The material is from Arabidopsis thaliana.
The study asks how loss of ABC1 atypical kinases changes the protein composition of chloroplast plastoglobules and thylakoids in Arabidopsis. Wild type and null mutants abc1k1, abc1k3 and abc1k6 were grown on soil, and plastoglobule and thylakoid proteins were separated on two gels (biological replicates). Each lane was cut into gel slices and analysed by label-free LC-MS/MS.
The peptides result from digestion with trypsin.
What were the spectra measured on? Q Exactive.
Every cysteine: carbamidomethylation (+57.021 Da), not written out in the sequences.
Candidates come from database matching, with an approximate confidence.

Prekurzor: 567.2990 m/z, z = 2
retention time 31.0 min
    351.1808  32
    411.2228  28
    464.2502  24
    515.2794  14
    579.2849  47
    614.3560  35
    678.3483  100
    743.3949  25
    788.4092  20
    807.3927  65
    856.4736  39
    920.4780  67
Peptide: VNLEVDIM[Oxidation]GK (99%)
Modified residues: oxidation on M8; Molecular formula: C48H84N12O17S; Theoretical neutral mass: 1132.5798 Da; Error: +3.2 ppm; Backbone bonds with an ion: 5 of 9
Ion assignments: y4 at 464.25, y5-64 at 515.28, y5 at 579.28, y6-64 at 614.36, y6 at 678.35, y7-64 at 743.39, y7 at 807.39, y8-64 at 856.47, y8 at 920.48